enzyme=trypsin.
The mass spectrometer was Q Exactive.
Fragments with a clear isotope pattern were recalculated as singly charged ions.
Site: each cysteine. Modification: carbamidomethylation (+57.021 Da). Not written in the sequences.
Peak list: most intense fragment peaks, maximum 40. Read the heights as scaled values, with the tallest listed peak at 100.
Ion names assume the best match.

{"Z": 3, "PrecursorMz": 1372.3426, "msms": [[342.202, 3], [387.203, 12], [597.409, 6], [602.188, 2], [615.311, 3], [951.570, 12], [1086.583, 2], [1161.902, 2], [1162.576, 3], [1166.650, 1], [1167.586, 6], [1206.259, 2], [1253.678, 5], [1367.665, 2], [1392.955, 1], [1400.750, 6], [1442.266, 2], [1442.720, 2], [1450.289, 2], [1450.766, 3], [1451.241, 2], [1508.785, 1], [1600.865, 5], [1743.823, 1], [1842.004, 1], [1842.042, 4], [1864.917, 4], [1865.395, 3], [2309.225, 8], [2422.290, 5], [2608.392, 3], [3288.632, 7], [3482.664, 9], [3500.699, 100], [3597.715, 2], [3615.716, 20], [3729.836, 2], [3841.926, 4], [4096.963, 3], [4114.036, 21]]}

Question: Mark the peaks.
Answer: 342.202 -> int. LLD, 387.203 -> b3, 597.409 -> y5, 602.188 -> int. PDCND, 615.311 -> b5, 951.570 -> y8, 1086.583 -> y20++, 1166.650 -> y10, 1253.678 -> y11, 1400.750 -> y12, 1600.865 -> y14, 1842.042 -> y16, 2309.225 -> y21, 2422.290 -> y22, 2608.392 -> y24, 3288.632 -> y29, 3482.664 -> y31-H2O, 3500.699 -> y31, 3841.926 -> y34

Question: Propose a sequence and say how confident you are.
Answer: SWLLDPDCNDQYSVIHSAGDKLSIFSNTPQEPILVR, probability 99%

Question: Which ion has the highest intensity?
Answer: m/z 3500.699: y31, the last 31 residues (PDCNDQYSVIHSAGDKLSIFSNTPQEPILVR), charge 1+.

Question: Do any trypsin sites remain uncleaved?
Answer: Missed cleavage count: 1; located after K21.

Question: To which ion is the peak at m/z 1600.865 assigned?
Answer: mz=1600.865; ion=y14; description=the last 14 residues (SIFSNTPQEPILVR), charge 1+